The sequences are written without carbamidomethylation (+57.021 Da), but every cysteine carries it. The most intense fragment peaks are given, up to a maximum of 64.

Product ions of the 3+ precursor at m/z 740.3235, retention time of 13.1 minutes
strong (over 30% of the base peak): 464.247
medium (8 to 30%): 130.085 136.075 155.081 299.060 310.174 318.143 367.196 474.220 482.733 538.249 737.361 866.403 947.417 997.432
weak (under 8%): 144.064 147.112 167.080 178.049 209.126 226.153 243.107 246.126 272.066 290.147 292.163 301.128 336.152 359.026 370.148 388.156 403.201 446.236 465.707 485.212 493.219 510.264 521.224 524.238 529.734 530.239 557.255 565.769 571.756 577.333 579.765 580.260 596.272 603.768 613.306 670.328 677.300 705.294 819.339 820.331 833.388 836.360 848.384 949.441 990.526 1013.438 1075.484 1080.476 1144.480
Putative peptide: KPSYHGYNQMM(ox)ECLPGYK - 95%
Modifications: oxidation on M11
Elemental formula: C97H143N25O29S3
Theoretical neutral mass: 2217.9646 Da
Bond coverage: 14 of 17
Protein's organism: Homo sapiens
Order not fixed by the main ion series: K1-P2, S3-H5
Fragment annotation: y1-NH3 130.09 | Y immonium 136.08 | y1 147.11 | int. PG 155.08 | b2-NH3 209.13 | b2 226.15 | int. NQ 243.11 | y2-H2O 292.16 | int. YH 301.13 | y2 310.17 | int. PGY 318.14 | y3 367.20 | y4-H2O 446.24 | y4 464.25 | b8-NH3++ 465.71 | b8++ 474.22 | int. PSYH 485.21 | b9-NH3++ 529.73 | b9-NH3++ isotope 530.24 | b9++ 538.25 | y5 577.33 | b10++ 603.77 | b5 613.31 | b6 670.33 | int. PSYHGY 705.29 | y6 737.36 | b7 833.39 | y7 866.40 | y8-CH4SO 949.44 | y8 1013.44 | b9 1075.48 | y9-CH4SO 1080.48 | y9 1144.48

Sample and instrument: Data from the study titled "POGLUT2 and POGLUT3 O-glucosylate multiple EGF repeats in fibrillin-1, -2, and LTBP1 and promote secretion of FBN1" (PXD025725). Material from Homo sapiens was analysed. Enzyme: trypsin. Mass spectrometer: Q Exactive. Fragmentation method: HCD.